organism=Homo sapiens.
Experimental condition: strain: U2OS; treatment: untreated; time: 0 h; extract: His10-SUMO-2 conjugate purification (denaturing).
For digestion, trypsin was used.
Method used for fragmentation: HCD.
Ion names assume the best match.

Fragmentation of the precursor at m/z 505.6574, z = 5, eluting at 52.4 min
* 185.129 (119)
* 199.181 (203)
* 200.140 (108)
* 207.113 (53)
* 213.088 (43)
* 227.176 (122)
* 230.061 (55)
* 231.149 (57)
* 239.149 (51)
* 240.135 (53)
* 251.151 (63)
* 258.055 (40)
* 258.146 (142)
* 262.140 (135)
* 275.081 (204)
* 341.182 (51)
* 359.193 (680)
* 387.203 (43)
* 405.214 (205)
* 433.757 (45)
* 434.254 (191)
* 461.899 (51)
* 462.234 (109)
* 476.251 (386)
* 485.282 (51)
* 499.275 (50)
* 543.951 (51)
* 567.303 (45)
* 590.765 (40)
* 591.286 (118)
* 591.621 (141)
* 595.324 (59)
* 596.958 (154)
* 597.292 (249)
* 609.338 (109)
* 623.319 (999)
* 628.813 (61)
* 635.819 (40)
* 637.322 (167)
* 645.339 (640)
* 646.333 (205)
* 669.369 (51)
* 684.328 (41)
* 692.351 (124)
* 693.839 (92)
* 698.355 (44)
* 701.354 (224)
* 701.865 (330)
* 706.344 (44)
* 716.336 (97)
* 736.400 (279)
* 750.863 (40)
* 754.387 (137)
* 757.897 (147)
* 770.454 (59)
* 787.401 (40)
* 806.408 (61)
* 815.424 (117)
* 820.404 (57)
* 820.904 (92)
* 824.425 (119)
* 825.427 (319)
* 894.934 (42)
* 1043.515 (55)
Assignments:
int. PD	213.09
b2-H2O	240.14
int. LH	251.15
b2	258.15
y2	262.14
int. C(cam)N	275.08
y3-H2O	341.18
y3	359.19
b3-H2O	387.20
b3	405.21
b4	476.25
a5	595.32
y14 3+	596.96
y14 3+ iso1	597.29
y5	609.34
b5	623.32
y10-NH3 2+	628.81
y10 2+	637.32
y11-H2O 2+	692.35
y11 2+	701.35
b6	736.40
y12 2+	757.90
y13-NH3 2+	806.41
y14 2+	894.93
Peptide call: KEFAFLC(cam)NLQQHQRDLHPDK [99%]
Calculated mass: 2523.2441 Da
Intensity explained: 52%
Backbone bonds with an ion: 11 of 19
From protein: PR domain zinc finger protein 2 (PRDM2, Q13029)
Residues: 1198-1217
Taxon: Homo sapiens
Residues the ladder does not order: K1-E2, C7-N8, Q11-D15, L16-H17, D19-K20